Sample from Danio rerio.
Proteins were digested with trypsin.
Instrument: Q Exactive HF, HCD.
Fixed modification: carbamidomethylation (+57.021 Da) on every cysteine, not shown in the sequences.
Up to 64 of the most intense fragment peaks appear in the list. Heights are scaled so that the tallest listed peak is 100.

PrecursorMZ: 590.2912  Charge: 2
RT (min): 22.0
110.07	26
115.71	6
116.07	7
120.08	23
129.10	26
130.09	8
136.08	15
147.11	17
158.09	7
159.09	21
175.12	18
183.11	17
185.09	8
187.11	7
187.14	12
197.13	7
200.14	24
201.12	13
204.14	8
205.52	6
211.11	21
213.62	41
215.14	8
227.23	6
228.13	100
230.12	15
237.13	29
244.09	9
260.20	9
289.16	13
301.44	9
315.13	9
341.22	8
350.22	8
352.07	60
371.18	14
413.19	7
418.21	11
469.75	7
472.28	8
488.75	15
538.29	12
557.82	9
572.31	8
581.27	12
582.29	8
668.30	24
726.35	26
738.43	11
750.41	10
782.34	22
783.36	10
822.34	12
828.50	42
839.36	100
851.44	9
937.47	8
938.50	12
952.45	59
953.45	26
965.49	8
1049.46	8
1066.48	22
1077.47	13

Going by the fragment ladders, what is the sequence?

The neutral mass of the precursor (m/z 590.2912, 2+) is 1178.568 Da.

In the y series, reading runs from the C-terminus and begins at water plus a proton (19.018):
y1 175.12: +156.10 = R
y2 289.16: +114.04 = N
y3 418.21: +129.05 = E
y4 581.27: +163.06 = Y
y5 668.30: +87.03 = S
y6 782.34: +114.04 = N
y7 839.36: +57.02 = G
y8 952.45: +113.09 = L/I
y9 1066.48: +114.03 = N
What remains between the final y ion and the whole peptide (MH+)? 113.10 = L/I

b series | from N-terminus | start H+ (1.007):
b2 228.13: +227.12 = a gap that fits A + R, or L/I + N, or Q + V (order open)
b3 341.22: +113.09 = L/I

Matched to INIGNSYENR, 1178.568 Da calc. The masses do not tell L from I, so that choice is not read from the ladders.

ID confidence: confident, 99%
Assigned peaks: y1 (175.12), y2 (289.16), y3 (418.21), y4 (581.27), y5 (668.30), y6 (782.34), y7 (839.36), y8 (952.45), y9 (1066.48), b2 (228.13), b3 (341.22), y1-NH3 (158.09), y7-NH3 (822.34), y9-NH3 (1049.46), b2-NH3 (211.11), b6-NH3 (582.29), a2 (200.14), EN internal (244.09), imm Y (136.08)